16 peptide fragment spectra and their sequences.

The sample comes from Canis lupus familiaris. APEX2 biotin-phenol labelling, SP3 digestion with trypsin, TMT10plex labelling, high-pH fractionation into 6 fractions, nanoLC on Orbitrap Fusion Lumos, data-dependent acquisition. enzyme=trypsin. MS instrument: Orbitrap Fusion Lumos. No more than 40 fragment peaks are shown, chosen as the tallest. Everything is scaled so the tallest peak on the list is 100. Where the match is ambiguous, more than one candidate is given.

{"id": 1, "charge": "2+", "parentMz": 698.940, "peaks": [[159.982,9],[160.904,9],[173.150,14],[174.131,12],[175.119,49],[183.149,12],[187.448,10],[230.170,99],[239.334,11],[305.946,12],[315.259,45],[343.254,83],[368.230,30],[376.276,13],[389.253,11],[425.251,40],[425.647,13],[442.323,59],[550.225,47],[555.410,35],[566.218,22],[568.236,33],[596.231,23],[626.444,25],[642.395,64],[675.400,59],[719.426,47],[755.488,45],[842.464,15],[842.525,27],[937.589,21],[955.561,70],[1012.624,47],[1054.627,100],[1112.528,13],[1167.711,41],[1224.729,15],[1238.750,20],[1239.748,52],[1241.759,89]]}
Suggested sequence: (+229.16)-LVLAESLGPLR (prob. 99%)
Calculated mass: 1395.8652 Da
Peak annotations: 175.119 [y1+]; 642.395 [y6+]; 842.464 [y8+]; 955.561 [y9+]; 1054.627 [y10+]; 343.254 [b1+]; 442.323 [b2+]; 555.410 [b3+]; 626.444 [b4+]; 755.488 [b5+]; 842.525 [b6+]; 1012.624 [b8+]; 368.230 [y3-NH3+]; 425.251 [y4-NH3+]; 937.589 [b7-H2O+]; 315.259 [a1+]; 230.170 [intact tag]

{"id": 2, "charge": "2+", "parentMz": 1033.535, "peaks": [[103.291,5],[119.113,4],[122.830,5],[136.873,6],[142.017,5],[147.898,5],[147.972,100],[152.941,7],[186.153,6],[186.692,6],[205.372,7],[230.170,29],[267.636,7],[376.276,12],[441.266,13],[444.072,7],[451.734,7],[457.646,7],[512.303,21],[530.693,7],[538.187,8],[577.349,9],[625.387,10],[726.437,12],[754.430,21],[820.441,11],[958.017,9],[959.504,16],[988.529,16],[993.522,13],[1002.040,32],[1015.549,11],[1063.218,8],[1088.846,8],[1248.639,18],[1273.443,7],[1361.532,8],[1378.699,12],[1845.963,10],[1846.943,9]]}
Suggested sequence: (+229.16)-M(+15.99)QALEPYPANENSK(+229.16) (prob. 90%)
Calculated mass: 2065.0556 Da
Peak annotations: 376.276 [y1+]; 577.349 [y3+]; 820.441 [y5+]; 988.529 [y7+]; 1248.639 [y9+]; 441.266 [b2-CH4SO+]; 512.303 [b3-CH4SO+]; 625.387 [b4-CH4SO+]; 754.430 [b5-CH4SO+]; 230.170 [intact tag]

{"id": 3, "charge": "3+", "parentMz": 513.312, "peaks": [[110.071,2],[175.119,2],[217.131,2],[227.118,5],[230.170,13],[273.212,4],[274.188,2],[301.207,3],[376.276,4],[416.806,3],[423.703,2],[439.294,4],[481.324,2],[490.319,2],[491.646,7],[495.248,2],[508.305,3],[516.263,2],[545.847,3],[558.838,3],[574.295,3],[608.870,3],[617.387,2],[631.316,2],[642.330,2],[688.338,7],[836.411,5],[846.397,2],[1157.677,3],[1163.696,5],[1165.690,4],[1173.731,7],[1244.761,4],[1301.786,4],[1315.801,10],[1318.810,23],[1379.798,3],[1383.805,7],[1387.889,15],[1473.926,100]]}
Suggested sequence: (+229.16)-AM(+15.99)EEK(+229.16)VK(+229.16) (prob. 90%)
Calculated mass: 1536.9154 Da
Peak annotations: 376.276 [y1+]; 416.806 [y3++]; 481.324 [y4++]; 545.847 [y5++]; 301.207 [b1+]; 1173.731 [y6-CH4SO+]; 642.330 [b4-CH4SO+]; 273.212 [a1+]; 230.170 [intact tag]

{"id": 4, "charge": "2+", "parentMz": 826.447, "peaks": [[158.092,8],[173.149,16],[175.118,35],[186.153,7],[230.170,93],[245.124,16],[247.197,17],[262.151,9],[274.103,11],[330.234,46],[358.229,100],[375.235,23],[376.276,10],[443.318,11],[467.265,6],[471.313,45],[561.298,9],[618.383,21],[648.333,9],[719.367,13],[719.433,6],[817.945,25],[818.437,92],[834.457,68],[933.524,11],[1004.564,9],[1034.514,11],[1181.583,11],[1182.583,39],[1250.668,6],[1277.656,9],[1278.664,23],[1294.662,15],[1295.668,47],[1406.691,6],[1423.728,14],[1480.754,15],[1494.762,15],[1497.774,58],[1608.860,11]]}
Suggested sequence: (+229.16)-QLFTDVASGEISR (prob. 99%)
Calculated mass: 1650.8780 Da
Peak annotations: 175.118 [y1+]; 262.151 [y2+]; 375.235 [y3+]; 561.298 [y5+]; 648.333 [y6+]; 719.367 [y7+]; 818.437 [y8+]; 1034.514 [y10+]; 1181.583 [y11+]; 1294.662 [y12+]; 358.229 [b1+]; 471.313 [b2+]; 618.383 [b3+]; 719.433 [b4+]; 834.457 [b5+]; 933.524 [b6+]; 1004.564 [b7+]; 1277.656 [b10+]; 158.092 [y1-NH3+]; 245.124 [y2-NH3+]; 330.234 [a1+]; 443.318 [a2+]; 274.103 [int SGE]; 230.170 [intact tag]

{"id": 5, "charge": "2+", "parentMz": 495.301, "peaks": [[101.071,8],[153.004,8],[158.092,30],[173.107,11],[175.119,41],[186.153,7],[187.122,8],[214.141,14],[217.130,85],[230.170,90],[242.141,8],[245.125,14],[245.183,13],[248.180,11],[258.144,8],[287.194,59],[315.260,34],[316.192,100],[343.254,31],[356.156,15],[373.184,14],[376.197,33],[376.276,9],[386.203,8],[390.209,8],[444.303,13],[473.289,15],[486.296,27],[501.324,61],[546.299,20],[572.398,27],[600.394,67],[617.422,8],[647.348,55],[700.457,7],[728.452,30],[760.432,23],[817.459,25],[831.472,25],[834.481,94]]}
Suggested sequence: (+229.16)-ITGVQSR (prob. 99%)
Calculated mass: 988.5868 Da
Peak annotations: 175.119 [y1+]; 390.209 [y3+]; 546.299 [y5+]; 647.348 [y6+]; 343.254 [b1+]; 444.303 [b2+]; 501.324 [b3+]; 600.394 [b4+]; 728.452 [b5+]; 158.092 [y1-NH3+]; 245.125 [y2-NH3+]; 373.184 [y3-NH3+]; 315.260 [a1+]; 572.398 [a4+]; 700.457 [a5+]; 486.296 [p-H2O++]; 258.144 [int TGV]; 386.203 [int TGVQ]; 101.071 [imm. Q]; 230.170 [intact tag]

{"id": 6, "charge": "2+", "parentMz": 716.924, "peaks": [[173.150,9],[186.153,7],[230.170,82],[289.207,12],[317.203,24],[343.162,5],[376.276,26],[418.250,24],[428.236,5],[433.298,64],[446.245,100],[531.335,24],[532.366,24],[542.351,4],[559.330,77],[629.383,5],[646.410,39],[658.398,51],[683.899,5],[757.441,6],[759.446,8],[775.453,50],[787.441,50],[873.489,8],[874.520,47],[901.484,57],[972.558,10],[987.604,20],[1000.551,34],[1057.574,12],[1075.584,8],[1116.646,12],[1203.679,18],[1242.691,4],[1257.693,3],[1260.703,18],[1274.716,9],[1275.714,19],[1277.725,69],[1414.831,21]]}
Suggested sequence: (+229.16)-SEIVENVGK(+229.16) (prob. 99%)
Calculated mass: 1431.8339 Da
Peak annotations: 376.276 [y1+]; 433.298 [y2+]; 532.366 [y3+]; 646.410 [y4+]; 775.453 [y5+]; 874.520 [y6+]; 987.604 [y7+]; 1116.646 [y8+]; 317.203 [b1+]; 446.245 [b2+]; 559.330 [b3+]; 658.398 [b4+]; 787.441 [b5+]; 901.484 [b6+]; 1000.551 [b7+]; 1057.574 [b8+]; 629.383 [y4-NH3+]; 757.441 [y5-H2O+]; 428.236 [b2-H2O+]; 289.207 [a1+]; 418.250 [a2+]; 531.335 [a3+]; 759.446 [a5+]; 873.489 [a6+]; 972.558 [a7+]; 343.162 [int VEN]; 230.170 [intact tag]

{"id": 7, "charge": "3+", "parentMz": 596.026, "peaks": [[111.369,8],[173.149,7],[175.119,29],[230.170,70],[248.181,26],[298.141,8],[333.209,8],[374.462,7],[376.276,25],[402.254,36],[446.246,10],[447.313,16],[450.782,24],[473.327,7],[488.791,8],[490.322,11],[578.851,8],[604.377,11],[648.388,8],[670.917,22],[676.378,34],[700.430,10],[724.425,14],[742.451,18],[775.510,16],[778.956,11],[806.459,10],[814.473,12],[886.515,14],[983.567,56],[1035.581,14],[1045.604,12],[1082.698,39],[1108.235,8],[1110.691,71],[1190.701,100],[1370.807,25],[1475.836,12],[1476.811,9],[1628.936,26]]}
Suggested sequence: (+229.16)-SEK(+229.16)PPLPYLQR (prob. 99%)
Calculated mass: 1785.0554 Da
Peak annotations: 175.119 [y1+]; 676.378 [y5+]; 886.515 [y7+]; 983.567 [y8+]; 670.917 [y9++]; 446.246 [b2+]; 402.254 [b3++]; 450.782 [b4++]; 1110.691 [b6+]; 604.377 [b7++]; 1370.807 [b8+]; 742.451 [b9++]; 775.510 [a3+]; 1082.698 [a6+]; 230.170 [intact tag]

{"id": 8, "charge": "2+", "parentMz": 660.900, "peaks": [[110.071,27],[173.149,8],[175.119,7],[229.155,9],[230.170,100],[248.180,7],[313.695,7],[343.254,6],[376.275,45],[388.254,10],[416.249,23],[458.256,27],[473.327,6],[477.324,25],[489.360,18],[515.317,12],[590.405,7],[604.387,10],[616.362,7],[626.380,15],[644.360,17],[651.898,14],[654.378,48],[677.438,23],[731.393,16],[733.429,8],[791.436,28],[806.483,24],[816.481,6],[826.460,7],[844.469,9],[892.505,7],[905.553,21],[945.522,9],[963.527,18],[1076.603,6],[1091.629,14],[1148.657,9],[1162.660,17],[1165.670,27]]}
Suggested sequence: (+229.16)-WVESITK(+229.16) (prob. 99%)
Calculated mass: 1319.7855 Da
Peak annotations: 376.275 [y1+]; 477.324 [y2+]; 590.405 [y3+]; 677.438 [y4+]; 806.483 [y5+]; 905.553 [y6+]; 416.249 [b1+]; 515.317 [b2+]; 644.360 [b3+]; 731.393 [b4+]; 844.469 [b5+]; 945.522 [b6+]; 826.460 [b5-H2O+]; 388.254 [a1+]; 616.362 [a3+]; 816.481 [a5+]; 651.898 [p-H2O++]; 230.170 [intact tag]

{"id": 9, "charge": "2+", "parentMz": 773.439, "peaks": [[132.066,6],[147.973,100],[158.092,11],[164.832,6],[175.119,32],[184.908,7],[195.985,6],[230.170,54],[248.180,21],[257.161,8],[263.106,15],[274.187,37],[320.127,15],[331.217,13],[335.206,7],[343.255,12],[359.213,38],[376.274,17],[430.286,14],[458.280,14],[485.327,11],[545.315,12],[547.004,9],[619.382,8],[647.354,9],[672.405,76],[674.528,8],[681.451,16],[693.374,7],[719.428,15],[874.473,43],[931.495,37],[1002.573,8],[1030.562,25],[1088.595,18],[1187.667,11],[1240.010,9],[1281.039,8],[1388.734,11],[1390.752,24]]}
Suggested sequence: (+229.16)-EVSTLDGVLEVR (prob. 99%)
Calculated mass: 1544.8613 Da
Peak annotations: 175.119 [y1+]; 274.187 [y2+]; 672.405 [y6+]; 1088.595 [y10+]; 1187.667 [y11+]; 359.213 [b1+]; 458.280 [b2+]; 545.315 [b3+]; 874.473 [b6+]; 931.495 [b7+]; 1030.562 [b8+]; 158.092 [y1-NH3+]; 257.161 [y2-NH3+]; 331.217 [a1+]; 430.286 [a2+]; 1002.573 [a8+]; 230.170 [intact tag]

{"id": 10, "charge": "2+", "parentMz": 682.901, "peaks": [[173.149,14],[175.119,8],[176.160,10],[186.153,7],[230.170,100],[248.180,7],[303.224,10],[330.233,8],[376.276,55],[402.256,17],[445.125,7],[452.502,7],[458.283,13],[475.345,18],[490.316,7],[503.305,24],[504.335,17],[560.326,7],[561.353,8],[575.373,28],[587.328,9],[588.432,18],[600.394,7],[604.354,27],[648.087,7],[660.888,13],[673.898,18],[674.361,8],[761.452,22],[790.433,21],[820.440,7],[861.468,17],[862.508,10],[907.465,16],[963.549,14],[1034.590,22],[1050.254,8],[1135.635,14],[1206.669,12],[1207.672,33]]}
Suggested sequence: (+229.16)-TATTWAQK(+229.16) (prob. 99%)
Calculated mass: 1363.7865 Da
Peak annotations: 376.276 [y1+]; 504.335 [y2+]; 575.373 [y3+]; 761.452 [y4+]; 862.508 [y5+]; 963.549 [y6+]; 1034.590 [y7+]; 402.256 [b2+]; 503.305 [b3+]; 604.354 [b4+]; 790.433 [b5+]; 861.468 [b6+]; 303.224 [a1+]; 673.898 [p-H2O++]; 230.170 [intact tag]

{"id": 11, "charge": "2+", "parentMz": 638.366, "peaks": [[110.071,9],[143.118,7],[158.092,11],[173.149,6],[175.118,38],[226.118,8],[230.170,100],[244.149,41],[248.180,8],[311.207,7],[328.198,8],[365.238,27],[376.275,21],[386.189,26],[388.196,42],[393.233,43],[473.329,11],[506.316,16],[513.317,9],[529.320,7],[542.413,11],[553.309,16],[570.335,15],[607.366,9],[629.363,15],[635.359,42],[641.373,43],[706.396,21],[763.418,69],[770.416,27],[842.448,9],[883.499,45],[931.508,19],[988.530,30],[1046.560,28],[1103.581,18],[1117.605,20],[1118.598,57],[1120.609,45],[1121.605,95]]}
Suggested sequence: (+229.16)-YLEAGPAGLR (prob. 99%)
Calculated mass: 1274.7186 Da
Peak annotations: 175.118 [y1+]; 513.317 [y5+]; 570.335 [y6+]; 641.373 [y7+]; 770.416 [y8+]; 883.499 [y9+]; 393.233 [b1+]; 506.316 [b2+]; 635.359 [b3+]; 706.396 [b4+]; 763.418 [b5+]; 931.508 [b7+]; 988.530 [b8+]; 158.092 [y1-NH3+]; 328.198 [y3-NH3+]; 553.309 [y6-NH3+]; 365.238 [a1+]; 607.366 [a3+]; 629.363 [p-H2O++]; 226.118 [int AGP]; 230.170 [intact tag]

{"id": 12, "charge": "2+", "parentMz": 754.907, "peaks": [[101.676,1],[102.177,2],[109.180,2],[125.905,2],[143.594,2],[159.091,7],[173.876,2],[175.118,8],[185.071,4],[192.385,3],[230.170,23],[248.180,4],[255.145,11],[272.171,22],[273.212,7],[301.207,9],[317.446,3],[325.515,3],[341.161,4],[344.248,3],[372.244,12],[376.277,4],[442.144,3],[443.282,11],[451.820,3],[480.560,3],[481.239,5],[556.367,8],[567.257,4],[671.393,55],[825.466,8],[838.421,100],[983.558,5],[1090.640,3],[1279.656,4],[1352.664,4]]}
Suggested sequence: (+229.16)-AAALDPGWPEPR (prob. 99%)
Calculated mass: 1507.7986 Da
Peak annotations: 175.118 [y1+]; 272.171 [y2+]; 838.421 [y7+]; 301.207 [b1+]; 372.244 [b2+]; 443.282 [b3+]; 556.367 [b4+]; 671.393 [b5+]; 825.466 [b7+]; 255.145 [y2-NH3+]; 481.239 [y4-NH3+]; 273.212 [a1+]; 344.248 [a2+]; 341.161 [int PGW]; 567.257 [int PGWPE]; 159.091 [imm. W]; 230.170 [intact tag]

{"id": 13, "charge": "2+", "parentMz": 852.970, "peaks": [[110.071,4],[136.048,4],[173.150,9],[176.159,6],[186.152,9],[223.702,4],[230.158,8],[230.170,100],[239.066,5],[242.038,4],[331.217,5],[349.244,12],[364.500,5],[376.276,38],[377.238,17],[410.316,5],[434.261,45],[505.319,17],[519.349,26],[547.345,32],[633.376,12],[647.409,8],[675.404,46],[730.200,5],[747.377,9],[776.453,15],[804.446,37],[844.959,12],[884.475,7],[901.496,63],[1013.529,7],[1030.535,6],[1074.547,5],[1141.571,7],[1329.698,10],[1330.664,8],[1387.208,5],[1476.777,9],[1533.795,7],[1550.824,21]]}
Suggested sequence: (+229.16)-FGIQEPGNQEK(+229.16) (prob. 99%)
Calculated mass: 1703.9248 Da
Peak annotations: 376.276 [y1+]; 505.319 [y2+]; 633.376 [y3+]; 1030.535 [y7+]; 377.238 [b1+]; 434.261 [b2+]; 547.345 [b3+]; 675.404 [b4+]; 804.446 [b5+]; 901.496 [b6+]; 1141.571 [y8-NH3+]; 884.475 [b6-NH3+]; 349.244 [a1+]; 519.349 [a3+]; 647.409 [a4+]; 776.453 [a5+]; 230.170 [intact tag]

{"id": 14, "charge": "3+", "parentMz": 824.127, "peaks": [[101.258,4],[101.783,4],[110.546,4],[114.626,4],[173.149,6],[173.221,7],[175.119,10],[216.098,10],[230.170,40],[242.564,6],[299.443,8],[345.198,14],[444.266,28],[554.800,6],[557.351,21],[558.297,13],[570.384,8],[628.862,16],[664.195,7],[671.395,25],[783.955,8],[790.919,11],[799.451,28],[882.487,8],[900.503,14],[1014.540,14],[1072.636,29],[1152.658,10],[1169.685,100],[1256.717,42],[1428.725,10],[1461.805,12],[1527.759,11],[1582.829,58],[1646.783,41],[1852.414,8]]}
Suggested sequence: (+229.16)-DVLNQTNTVSPPSTAK(+229.16)PSR (prob. 99%)
Calculated mass: 2469.3593 Da
Peak annotations: 175.119 [y1+]; 1072.636 [y8+]; 1169.685 [y9+]; 1256.717 [y10+]; 628.862 [y10++]; 345.198 [b1+]; 444.266 [b2+]; 557.351 [b3+]; 671.395 [b4+]; 799.451 [b5+]; 900.503 [b6+]; 1014.540 [b7+]; 1582.829 [b13+]; 1152.658 [y9-NH3+]; 882.487 [b6-H2O+]; 216.098 [int TN]; 230.170 [intact tag]

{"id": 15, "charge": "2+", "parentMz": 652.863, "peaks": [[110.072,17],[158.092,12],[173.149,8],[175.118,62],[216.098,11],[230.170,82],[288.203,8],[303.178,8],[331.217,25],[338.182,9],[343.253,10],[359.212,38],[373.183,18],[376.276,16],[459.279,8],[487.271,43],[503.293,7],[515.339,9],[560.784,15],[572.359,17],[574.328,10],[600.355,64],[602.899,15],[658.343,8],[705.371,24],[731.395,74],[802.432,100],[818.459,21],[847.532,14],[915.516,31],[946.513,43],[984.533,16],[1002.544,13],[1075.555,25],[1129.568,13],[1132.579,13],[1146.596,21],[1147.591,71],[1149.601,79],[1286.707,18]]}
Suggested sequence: (+229.16)-EQIMALSQR (prob. 99%)
Calculated mass: 1303.7121 Da
Peak annotations: 175.118 [y1+]; 303.178 [y2+]; 503.293 [y4+]; 574.328 [y5+]; 705.371 [y6+]; 818.459 [y7+]; 946.513 [y8+]; 359.212 [b1+]; 487.271 [b2+]; 600.355 [b3+]; 731.395 [b4+]; 802.432 [b5+]; 915.516 [b6+]; 1002.544 [b7+]; 158.092 [y1-NH3+]; 373.183 [y3-NH3+]; 984.533 [b7-H2O+]; 331.217 [a1+]; 459.279 [a2+]; 572.359 [a3+]; 216.098 [int SQ]; 230.170 [intact tag]

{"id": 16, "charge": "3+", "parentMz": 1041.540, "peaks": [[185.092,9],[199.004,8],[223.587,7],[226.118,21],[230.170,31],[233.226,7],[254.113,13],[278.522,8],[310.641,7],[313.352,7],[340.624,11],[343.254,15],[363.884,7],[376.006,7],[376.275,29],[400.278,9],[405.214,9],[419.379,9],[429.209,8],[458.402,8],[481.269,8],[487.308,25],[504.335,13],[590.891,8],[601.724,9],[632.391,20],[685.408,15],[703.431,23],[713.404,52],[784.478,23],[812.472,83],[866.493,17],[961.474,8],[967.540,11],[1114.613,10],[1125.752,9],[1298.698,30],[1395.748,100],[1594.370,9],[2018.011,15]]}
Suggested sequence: (+229.16)-LGSPEVPSSSSTGSPQPPSFTYAQQK(+229.16) (prob. 99%)
Calculated mass: 3121.5974 Da
Peak annotations: 376.275 [y1+]; 504.335 [y2+]; 632.391 [y3+]; 703.431 [y4+]; 866.493 [y5+]; 967.540 [y6+]; 1114.613 [y7+]; 1298.698 [y9+]; 1395.748 [y10+]; 343.254 [b1+]; 400.278 [b2+]; 487.308 [b3+]; 713.404 [b5+]; 812.472 [b6+]; 685.408 [a5+]; 784.478 [a6+]; 185.092 [int SP]; 226.118 [int PQ]; 230.170 [intact tag]